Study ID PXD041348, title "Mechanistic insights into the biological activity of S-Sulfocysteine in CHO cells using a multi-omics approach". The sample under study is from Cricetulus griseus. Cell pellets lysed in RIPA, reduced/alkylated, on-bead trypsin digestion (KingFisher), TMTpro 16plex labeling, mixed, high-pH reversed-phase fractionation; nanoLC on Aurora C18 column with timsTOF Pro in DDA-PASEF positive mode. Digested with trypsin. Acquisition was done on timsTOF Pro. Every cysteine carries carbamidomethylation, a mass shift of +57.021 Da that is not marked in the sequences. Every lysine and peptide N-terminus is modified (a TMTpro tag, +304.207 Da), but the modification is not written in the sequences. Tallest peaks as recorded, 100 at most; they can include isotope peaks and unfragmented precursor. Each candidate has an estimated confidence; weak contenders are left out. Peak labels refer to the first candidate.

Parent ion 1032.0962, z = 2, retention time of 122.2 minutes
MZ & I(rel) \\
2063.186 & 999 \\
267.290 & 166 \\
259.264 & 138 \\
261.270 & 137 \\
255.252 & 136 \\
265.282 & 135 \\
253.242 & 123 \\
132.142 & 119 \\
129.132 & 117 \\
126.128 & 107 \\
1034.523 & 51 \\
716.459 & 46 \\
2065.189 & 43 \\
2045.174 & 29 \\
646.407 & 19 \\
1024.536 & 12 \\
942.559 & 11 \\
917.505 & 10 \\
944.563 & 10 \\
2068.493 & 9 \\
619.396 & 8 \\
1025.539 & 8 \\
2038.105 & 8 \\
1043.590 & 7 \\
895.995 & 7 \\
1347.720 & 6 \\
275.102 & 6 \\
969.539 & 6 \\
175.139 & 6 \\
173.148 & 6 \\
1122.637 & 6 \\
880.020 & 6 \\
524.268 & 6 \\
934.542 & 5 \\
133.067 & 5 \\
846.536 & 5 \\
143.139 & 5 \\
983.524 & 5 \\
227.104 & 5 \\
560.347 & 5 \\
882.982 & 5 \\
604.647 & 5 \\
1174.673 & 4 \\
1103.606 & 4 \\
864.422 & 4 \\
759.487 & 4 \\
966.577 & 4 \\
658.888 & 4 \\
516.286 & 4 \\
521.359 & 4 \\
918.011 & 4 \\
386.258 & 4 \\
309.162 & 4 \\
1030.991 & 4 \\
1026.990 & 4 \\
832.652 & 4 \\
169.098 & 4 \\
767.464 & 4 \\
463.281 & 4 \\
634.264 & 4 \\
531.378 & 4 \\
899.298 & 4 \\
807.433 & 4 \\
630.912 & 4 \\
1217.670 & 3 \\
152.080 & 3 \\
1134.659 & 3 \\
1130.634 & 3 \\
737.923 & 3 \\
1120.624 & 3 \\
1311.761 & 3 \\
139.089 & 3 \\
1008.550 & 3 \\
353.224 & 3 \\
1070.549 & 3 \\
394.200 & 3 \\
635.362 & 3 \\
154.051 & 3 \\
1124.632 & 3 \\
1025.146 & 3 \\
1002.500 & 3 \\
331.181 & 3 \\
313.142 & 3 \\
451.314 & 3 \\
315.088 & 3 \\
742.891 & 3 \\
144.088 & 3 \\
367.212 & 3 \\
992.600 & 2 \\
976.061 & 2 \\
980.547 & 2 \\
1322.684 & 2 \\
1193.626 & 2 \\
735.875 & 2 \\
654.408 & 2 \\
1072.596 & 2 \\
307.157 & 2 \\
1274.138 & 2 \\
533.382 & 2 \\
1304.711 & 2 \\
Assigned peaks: [(451.314, "y1"), (716.459, "y4"), (942.559, "y6"), (1043.590, "y7"), (1130.634, "y8"), (1217.670, "y9"), (1304.711, "y10"), (531.378, "b2"), (646.407, "b3"), (759.487, "b4"), (846.536, "b5"), (1347.720, "b10"), (1103.606, "b8-H2O"), (2063.186, "precursor"), (126.128, "reporter ion"), (129.132, "reporter ion"), (132.142, "reporter ion")]
Peptide: LLDLSSSTPEPPAK
Probability correct: 60%
Not ruled out: anything else, probability 40%